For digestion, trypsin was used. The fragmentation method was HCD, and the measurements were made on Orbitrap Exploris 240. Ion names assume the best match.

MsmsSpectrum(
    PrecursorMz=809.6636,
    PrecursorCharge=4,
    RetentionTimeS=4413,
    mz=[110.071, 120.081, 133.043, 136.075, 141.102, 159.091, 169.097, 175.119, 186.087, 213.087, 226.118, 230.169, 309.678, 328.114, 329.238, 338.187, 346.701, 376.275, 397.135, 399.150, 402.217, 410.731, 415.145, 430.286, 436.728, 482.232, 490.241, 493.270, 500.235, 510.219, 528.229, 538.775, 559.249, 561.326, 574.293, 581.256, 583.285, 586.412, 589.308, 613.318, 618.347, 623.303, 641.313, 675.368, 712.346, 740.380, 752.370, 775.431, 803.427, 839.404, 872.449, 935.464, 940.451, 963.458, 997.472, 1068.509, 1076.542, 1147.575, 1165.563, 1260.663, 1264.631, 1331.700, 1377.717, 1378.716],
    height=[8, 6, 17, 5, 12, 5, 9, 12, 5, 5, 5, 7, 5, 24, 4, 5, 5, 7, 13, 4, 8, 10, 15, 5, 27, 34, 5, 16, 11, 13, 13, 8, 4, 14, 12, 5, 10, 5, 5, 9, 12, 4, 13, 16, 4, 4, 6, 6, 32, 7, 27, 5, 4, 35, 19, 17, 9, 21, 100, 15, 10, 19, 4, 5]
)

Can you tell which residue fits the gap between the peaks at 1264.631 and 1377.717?
A residue mass of 113.084, that of leucine or isoleucine (L/I), matches the observed gap of 113.086.

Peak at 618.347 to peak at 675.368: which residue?
Taking the difference yields 57.021, in agreement with glycine (G), residue mass 57.021.

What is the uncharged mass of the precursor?
From (m/z − 1.00728) × 4 we get 3234.625 Da.

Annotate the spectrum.
- 175.12: y1+
- 490.24: y3+
- 589.31: y4+
- 752.37: y5+
- 839.40: y6+
- 940.45: y7+
- 997.47: y8+
- 1068.51: y9+
- 1165.56: y10+
- 583.29: y10++
- 1264.63: y11+
- 1377.72: y12+
- 329.24: b1+
- 430.29: b2+
- 561.33: b3+
- 618.35: b4+
- 675.37: b5+
- 803.43: b6+
- 963.46: b7+
- 1076.54: b8+
- 1147.58: b9+
- 1260.66: b10+
- 1331.70: b11+
- 775.43: a6+
- 935.46: a7+
- 141.10: int AP-CO
- 169.10: int AP
- 186.09: int GQ
- 213.09: int PD
- 226.12: int PAG
- 328.11: int PDD
- 399.15: int APDD
- 415.15: int PDDS
- 528.23: int PDDSL
- 641.31: int PDDSLL
- 133.04: Imm-C(cam)
- 136.08: Imm-Y
- 159.09: Imm-W
- 230.17: tag ion
- 1378.72: y12+ M+1

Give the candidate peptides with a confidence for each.
(+229.16)-VTMGGQC(+57.02)IALAPDDSLLVPAGTSYVWER
Probability correct: 99%